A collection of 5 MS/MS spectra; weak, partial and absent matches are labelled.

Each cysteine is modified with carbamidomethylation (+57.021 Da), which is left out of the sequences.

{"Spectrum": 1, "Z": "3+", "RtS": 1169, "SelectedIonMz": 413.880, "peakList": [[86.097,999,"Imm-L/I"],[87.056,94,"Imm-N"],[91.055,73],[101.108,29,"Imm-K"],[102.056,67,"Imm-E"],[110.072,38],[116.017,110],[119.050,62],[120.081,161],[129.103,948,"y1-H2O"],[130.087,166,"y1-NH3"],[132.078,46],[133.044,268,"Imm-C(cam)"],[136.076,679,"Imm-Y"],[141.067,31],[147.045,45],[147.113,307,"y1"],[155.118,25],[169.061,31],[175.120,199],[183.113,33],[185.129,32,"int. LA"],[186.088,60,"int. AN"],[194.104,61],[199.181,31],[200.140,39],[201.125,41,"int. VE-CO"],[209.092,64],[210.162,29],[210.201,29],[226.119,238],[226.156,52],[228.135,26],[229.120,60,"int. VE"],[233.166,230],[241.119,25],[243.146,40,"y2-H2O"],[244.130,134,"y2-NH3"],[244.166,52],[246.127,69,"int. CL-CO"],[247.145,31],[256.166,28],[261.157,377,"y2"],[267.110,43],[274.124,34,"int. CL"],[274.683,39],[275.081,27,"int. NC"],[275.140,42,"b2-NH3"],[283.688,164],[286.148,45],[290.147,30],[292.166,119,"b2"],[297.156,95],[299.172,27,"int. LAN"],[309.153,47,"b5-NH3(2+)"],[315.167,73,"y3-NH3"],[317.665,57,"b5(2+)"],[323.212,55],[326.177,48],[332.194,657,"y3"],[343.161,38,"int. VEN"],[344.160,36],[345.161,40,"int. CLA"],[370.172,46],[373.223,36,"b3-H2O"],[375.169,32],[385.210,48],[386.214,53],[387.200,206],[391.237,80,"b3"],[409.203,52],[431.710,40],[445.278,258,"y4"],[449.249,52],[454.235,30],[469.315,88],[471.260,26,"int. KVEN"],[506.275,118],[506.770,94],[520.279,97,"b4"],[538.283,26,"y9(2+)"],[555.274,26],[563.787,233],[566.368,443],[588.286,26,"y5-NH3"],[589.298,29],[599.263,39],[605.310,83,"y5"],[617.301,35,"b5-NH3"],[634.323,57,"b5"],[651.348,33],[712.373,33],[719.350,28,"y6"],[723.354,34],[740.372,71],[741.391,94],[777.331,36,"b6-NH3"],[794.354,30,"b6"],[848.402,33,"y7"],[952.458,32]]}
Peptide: YKVENCLANK selected as M+1
Assignment confidence: high
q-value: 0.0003 | Observed mass: 1238.618 Da (M+1 peak)

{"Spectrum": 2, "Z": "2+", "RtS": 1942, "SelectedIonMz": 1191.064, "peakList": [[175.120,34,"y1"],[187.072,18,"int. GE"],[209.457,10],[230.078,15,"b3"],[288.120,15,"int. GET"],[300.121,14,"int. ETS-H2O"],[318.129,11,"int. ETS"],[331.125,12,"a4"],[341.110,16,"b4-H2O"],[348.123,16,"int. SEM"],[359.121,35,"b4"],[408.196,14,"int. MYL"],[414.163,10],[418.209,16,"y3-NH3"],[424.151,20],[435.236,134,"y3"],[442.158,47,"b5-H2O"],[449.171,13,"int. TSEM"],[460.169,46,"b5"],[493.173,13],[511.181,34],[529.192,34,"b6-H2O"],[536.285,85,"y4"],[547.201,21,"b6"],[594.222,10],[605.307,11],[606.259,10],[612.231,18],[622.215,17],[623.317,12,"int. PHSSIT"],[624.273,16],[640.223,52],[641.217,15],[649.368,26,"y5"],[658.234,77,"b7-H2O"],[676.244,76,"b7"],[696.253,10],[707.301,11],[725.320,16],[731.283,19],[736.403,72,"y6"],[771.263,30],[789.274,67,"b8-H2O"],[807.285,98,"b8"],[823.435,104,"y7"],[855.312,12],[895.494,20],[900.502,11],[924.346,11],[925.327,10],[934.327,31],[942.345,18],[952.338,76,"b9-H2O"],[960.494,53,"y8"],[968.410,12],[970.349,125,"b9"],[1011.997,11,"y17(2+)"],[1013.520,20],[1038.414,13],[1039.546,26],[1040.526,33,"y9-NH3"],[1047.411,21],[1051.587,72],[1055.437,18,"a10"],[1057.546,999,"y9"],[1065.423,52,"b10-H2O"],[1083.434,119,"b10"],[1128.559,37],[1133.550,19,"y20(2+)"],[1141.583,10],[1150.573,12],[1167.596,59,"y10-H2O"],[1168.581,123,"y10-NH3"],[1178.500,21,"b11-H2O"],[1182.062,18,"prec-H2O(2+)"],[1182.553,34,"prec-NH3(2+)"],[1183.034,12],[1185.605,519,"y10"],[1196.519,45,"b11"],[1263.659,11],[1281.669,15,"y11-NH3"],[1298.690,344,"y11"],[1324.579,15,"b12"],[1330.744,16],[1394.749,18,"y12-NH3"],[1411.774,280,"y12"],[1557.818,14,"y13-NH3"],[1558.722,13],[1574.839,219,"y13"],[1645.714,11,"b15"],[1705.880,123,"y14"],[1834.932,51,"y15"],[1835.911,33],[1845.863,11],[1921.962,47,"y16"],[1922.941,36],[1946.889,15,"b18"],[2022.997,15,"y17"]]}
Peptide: N(+0.98)GGETSEMYLIQPHSSITPYR
Assignment confidence: high
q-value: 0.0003 | Observed mass: 2380.113 Da

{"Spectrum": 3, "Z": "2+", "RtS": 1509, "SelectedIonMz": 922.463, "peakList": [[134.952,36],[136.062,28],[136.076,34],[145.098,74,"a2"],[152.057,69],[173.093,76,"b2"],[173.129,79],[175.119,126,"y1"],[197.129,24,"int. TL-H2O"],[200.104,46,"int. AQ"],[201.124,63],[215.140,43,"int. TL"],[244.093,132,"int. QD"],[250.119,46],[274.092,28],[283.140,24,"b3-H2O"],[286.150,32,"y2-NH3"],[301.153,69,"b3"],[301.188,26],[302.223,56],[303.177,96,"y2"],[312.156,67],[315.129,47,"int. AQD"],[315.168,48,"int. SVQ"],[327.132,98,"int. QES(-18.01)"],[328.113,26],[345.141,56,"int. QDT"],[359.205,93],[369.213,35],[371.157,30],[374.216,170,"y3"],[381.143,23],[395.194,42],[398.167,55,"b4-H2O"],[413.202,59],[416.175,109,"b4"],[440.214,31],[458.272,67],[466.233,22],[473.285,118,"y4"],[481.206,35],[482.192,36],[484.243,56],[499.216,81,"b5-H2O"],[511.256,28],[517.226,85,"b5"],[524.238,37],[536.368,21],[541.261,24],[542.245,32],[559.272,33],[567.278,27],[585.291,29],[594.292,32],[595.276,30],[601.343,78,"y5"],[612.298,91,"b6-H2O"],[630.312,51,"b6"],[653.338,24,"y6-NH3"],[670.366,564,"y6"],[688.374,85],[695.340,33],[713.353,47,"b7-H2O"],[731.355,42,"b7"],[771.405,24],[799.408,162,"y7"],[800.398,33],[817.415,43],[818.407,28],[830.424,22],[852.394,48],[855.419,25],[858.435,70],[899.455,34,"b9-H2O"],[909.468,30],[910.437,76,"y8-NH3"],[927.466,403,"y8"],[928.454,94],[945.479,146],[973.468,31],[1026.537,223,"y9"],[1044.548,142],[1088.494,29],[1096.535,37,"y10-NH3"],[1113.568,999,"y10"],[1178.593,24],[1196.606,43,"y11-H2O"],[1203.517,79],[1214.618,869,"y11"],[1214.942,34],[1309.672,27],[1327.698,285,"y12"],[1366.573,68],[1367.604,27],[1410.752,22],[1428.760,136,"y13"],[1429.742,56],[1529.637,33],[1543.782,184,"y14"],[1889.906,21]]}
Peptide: TAQDTLTSVQES(-18.01)QVAQR
Assignment confidence: fairly high
Protein match: Apolipoprotein C-III (APOC3, A0A452S109) | Observed mass: 1842.911 Da

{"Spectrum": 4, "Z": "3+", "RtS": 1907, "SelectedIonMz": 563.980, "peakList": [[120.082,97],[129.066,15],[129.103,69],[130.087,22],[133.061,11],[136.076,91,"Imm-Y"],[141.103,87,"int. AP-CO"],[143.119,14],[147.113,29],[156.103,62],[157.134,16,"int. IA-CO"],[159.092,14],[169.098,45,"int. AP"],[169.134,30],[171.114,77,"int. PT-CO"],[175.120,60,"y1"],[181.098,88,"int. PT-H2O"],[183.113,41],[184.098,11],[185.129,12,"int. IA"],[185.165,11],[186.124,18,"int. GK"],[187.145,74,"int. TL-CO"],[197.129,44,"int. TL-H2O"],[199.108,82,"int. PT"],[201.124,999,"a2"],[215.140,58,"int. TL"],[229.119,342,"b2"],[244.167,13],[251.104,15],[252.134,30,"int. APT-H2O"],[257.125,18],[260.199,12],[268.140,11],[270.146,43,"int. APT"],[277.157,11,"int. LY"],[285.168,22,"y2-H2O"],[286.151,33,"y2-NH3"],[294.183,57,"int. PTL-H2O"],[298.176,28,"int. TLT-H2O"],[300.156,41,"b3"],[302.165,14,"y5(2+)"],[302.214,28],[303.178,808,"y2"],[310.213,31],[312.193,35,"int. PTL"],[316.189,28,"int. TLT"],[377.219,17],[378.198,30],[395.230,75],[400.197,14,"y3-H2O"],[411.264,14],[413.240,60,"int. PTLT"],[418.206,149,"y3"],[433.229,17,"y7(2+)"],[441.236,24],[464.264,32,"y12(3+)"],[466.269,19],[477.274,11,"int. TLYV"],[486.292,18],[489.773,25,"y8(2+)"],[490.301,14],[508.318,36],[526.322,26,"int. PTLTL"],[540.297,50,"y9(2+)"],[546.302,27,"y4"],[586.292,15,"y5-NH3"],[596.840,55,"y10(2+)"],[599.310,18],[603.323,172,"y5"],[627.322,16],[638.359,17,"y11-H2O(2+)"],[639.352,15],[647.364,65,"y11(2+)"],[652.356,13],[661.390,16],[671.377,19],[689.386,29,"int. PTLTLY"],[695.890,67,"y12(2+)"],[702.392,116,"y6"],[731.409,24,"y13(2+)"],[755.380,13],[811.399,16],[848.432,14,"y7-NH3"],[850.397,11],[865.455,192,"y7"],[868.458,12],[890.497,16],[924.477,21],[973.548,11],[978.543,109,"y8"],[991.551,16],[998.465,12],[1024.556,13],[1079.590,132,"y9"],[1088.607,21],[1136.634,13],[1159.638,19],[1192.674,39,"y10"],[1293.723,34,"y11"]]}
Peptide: DIAPTLTLYVGKN(+0.98)QR
Assignment confidence: high
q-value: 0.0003 | Observed mass: 1688.918 Da

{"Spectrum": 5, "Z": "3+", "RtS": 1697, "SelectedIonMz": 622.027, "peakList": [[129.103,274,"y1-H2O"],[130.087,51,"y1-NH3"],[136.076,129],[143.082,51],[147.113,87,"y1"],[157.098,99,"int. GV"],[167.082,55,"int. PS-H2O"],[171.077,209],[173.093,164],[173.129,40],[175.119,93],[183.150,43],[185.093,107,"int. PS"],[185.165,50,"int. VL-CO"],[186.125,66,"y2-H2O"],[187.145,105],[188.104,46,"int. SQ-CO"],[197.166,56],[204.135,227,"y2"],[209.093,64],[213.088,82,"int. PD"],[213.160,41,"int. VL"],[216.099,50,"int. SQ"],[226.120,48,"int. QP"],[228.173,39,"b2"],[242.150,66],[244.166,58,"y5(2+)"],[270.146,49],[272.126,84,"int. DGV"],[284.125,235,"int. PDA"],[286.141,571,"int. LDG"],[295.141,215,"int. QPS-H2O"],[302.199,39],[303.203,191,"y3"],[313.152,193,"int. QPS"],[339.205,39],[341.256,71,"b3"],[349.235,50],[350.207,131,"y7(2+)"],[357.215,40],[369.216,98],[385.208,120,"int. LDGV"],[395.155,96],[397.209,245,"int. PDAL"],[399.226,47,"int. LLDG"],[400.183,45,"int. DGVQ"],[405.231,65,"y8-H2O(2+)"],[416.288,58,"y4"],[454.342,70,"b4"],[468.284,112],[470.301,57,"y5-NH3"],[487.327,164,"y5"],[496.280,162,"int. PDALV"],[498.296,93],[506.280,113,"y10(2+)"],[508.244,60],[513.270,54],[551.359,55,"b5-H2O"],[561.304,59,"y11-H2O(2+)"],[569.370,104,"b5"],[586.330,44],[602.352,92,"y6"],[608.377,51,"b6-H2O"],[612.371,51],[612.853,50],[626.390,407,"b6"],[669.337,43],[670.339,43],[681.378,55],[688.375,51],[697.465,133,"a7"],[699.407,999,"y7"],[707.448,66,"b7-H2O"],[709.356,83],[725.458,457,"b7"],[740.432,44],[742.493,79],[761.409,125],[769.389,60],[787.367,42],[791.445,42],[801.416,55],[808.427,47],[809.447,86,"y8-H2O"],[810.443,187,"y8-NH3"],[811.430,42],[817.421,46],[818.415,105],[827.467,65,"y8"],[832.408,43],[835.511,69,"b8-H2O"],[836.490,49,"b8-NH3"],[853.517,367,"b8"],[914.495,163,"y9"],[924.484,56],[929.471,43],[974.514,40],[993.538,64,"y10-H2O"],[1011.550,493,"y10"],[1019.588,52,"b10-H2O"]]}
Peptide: KVLLDGVQPSQPDALVGK
Assignment confidence: medium
Observed mass: 1863.059 Da

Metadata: This one is from Ursus arctos arctos. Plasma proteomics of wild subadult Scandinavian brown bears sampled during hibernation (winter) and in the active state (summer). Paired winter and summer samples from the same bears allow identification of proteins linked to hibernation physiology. Proteolysis: trypsin. Instrument: Q Exactive HF; fragmentation: HCD.